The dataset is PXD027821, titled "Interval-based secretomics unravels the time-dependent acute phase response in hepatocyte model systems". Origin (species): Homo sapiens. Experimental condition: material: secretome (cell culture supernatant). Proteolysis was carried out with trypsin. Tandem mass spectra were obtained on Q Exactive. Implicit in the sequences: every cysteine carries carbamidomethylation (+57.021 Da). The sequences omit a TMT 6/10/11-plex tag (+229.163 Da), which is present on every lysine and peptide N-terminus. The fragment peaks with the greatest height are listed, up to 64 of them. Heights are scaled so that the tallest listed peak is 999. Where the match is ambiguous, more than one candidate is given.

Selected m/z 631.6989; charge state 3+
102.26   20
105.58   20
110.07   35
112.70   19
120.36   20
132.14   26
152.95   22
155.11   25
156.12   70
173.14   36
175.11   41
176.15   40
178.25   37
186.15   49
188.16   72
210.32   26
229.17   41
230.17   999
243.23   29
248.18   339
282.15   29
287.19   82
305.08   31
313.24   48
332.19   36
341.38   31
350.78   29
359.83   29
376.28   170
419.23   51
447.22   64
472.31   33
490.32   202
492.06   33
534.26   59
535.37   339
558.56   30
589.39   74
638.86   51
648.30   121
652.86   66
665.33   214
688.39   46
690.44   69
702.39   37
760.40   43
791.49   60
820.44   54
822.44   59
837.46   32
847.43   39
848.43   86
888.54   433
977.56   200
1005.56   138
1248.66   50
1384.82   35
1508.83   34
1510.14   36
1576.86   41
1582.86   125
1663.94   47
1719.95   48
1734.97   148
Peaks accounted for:
230.17  cleaved tag
287.19  b1
376.28  y1
419.23  a2
447.22  b2
472.31  y2-H2O
490.32  y2
534.26  b3
589.39  y3
648.30  b4
652.86  b8(2+)
690.44  y4
702.39  b9(2+)
791.49  y5
888.54  y6
977.56  a5
1005.56  b5
Best hit: GCSNKPTTVNK
Estimated probability: 99%
Elemental formula: C72[13C]12H144N19[15N]3O24S | Calculated monoisotopic mass: 1892.0758 Da | Explained intensity: 51% | Cleavages seen: 10 of 10 | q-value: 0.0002 | Source protein: Protein NEDD1 (NEDD1, Q8NHV4) | Location: 313-323